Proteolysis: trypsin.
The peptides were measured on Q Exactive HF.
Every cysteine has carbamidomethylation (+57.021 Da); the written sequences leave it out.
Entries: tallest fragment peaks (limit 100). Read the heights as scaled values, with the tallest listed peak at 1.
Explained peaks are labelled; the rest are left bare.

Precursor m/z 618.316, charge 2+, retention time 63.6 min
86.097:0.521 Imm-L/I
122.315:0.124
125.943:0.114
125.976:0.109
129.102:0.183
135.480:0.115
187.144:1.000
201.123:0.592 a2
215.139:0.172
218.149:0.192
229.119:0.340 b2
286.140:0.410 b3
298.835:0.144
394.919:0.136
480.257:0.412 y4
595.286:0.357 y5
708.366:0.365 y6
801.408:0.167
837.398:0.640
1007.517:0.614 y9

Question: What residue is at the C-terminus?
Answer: Arginine, i.e. R.

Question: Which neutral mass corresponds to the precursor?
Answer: Mass (neutral) 1234.617 Da, computed as (m/z − 1.00728) × 2.

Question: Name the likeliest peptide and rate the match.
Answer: VEGLEIDAFSR - confident, 99%

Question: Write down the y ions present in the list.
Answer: y4, y5, y6 and y9.